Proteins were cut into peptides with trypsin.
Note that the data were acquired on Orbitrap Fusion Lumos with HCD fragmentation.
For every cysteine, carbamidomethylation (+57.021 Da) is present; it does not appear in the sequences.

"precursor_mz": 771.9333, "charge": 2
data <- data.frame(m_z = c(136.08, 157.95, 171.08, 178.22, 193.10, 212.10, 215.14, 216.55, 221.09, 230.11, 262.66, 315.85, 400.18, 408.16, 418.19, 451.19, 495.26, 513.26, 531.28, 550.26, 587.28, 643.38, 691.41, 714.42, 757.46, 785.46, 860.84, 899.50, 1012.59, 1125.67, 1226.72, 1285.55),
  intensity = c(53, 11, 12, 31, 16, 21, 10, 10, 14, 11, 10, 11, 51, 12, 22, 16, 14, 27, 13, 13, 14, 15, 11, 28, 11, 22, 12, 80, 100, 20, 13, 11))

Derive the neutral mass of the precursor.
It comes to 1541.852 Da, via (m/z − 1.00728) × 2.

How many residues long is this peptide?
The peptide has 15 residues.

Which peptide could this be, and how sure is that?
STQTILNAANAVIAR (confidence 0.99)

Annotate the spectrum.
y(10) at 1012.59, y(9) at 899.50, b(4)-18 at 400.18, y(7) at 714.42, b(5)-18 at 513.26, b(4) at 418.19, y(8) at 785.46, internal-TQ-18 at 212.10, y(11) at 1125.67, y(6) at 643.38, b(5) at 531.28, y(12) at 1226.72, b(2)-18 at 171.08, internal-TQ at 230.11, internal-TI at 215.14

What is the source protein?
ATP-dependent DNA helicase (pcrA, A0R3N3), residues 309 to 323.

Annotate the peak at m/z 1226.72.
Ion y(12) is the peak at m/z 1226.72: the last 12 residues (TILNAANAVIAR), charge 1+.

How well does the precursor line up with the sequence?
Using the theoretical m/z of 771.9336, one obtains an error of -0.3 ppm.